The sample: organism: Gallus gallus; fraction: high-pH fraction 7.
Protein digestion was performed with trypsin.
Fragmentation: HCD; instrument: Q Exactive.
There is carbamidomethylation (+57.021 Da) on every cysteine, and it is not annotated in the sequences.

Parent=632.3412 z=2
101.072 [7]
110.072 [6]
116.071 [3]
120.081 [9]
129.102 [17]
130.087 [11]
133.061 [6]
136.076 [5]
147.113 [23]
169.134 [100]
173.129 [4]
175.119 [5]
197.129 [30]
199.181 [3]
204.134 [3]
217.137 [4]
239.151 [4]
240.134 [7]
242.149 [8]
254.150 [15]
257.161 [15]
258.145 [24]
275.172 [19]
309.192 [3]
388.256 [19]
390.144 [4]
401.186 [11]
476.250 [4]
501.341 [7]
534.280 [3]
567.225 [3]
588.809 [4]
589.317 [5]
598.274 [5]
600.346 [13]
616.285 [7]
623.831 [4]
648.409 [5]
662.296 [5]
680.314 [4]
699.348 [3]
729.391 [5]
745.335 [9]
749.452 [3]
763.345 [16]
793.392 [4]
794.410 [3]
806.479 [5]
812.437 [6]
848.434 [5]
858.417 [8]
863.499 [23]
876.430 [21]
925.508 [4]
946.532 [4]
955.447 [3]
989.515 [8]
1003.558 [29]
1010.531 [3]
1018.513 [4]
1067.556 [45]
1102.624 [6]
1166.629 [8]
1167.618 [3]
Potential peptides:
1. PVGM(+15.99)GGTFIIQK, 99%
PTMs: oxidation on M4 | Precursor mass error: -1.1 ppm | Cleavages seen: 11 of 11 | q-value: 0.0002 | Residues the ladder does not order: none
Peak labels: 169.134: a2, 1067.556: y10, 197.129: b2, 1003.558: y10-64, 258.145: y2-17, 147.113: y1, 863.499: y8, 876.430: b9, 275.172: y2, 388.256: y3, 129.102: y1-18, 763.345: b8, 257.161: y2-18, 254.150: b3, 600.346: p-64^2, 130.087: y1-17, 401.186: b4, 120.081: immonium F, 745.335: b8-18, 242.149: int. IQ, 989.515: b10, 1166.629: y11, 858.417: b9-18, 101.072: immonium Q, 501.341: y4, 1102.624: y11-64, 806.479: y7, 648.409: y5, 848.434: a9, 623.831: p-17^2, 946.532: y9-64, 699.348: b8-64, 749.452: y6, 1010.531: y9, 534.280: y10^2